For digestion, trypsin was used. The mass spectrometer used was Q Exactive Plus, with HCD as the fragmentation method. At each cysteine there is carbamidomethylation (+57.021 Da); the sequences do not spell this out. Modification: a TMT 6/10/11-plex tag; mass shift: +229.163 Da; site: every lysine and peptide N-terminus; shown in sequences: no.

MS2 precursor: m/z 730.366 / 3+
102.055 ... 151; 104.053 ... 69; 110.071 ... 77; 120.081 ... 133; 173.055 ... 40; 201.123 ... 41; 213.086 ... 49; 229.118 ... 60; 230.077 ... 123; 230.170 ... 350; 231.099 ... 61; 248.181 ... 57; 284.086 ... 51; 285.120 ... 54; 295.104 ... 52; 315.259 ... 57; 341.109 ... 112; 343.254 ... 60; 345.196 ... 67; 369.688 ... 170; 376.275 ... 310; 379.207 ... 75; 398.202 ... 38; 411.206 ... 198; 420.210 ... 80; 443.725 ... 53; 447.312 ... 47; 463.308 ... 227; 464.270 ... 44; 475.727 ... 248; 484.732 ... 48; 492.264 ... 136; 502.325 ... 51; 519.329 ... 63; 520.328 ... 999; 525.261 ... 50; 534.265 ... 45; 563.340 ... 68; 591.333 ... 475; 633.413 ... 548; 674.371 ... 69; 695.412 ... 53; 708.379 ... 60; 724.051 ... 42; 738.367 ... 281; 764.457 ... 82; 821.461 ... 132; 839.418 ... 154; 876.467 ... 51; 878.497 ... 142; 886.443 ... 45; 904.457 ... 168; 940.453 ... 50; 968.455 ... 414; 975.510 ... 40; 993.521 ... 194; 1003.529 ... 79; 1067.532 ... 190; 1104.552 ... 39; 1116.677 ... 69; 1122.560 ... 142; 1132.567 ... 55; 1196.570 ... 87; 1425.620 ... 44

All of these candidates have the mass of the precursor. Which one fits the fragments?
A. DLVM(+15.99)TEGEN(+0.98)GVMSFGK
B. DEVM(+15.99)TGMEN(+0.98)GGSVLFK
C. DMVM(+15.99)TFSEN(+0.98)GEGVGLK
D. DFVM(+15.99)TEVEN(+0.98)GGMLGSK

The peptide is DFVM(+15.99)TEVEN(+0.98)GGMLGSK (D).

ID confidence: 0.99
Marked peaks:
  376.275 y1
  463.308 y2
  520.328 y3
  633.413 y4
  764.457 y5
  878.497 y7
  993.521 y8
  1122.560 y9
  345.196 b1
  492.264 b2
  591.333 b3
  738.367 b4
  839.418 b5
  968.455 b6
  1067.532 b7
  1196.570 b8
  1425.620 b11
  502.325 y3-H2O
  975.510 y8-H2O
  1104.552 y9-H2O
  674.371 b4-CH4SO
  904.457 b6-CH4SO
  1003.529 b7-CH4SO
  1132.567 b8-CH4SO
  464.270 a2
  563.340 a3
  173.055 internal N(+0.98)G
  201.123 internal EV-CO
  213.086 internal TE-H2O
  229.118 internal EV
  230.077 internal N(+0.98)GG
  231.099 internal TE
  102.055 immonium E
  104.053 immonium M
  120.081 immonium F
  230.170 whole tag